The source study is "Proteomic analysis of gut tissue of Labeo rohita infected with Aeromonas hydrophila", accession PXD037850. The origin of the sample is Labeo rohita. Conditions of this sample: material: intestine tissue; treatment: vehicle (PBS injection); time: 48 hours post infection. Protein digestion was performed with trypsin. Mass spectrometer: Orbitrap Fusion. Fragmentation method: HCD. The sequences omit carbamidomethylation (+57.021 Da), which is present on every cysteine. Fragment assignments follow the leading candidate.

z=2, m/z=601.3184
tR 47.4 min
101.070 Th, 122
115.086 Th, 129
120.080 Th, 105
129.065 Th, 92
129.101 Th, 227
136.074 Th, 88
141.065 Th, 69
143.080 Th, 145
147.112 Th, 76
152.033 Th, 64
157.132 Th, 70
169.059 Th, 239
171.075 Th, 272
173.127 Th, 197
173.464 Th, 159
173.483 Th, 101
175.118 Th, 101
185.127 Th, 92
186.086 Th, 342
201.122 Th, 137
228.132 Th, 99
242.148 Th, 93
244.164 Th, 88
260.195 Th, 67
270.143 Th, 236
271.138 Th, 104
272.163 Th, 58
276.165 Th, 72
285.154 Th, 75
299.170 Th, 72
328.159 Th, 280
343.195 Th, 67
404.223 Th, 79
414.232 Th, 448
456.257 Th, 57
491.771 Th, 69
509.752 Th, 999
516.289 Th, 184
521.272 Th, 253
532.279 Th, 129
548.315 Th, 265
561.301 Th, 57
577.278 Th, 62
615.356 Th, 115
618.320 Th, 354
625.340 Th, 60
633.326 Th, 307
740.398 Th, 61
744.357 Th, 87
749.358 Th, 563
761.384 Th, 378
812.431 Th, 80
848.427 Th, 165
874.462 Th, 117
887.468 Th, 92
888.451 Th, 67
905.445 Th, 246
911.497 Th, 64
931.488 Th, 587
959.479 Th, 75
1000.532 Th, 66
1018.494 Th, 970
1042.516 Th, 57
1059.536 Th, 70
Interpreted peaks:
931.488,y8
761.384,y6
633.326,y5
328.159,b3
521.272,y9-H2O 2+
143.080,b1
532.279,y4
115.086,a1
101.070,immonium Q
874.462,y7
271.138,b2
175.118,y1
744.357,y6-NH3
404.223,y3
276.165,y2
299.170,internal QGL
1059.536,y9
343.195,internal LQT
1042.516,y9-NH3
Candidate: (carb)-VQGLQTQQTR
ID confidence: fairly high
Alternative assignments: none found
Modifications: carbamylation on the N-terminus | Elemental formula: C48H84N18O18 | Monoisotopic mass: 1200.6211 Da | Explained intensity: 28% | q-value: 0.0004 | Organism: Labeo rohita | Order not shown by the fragments: none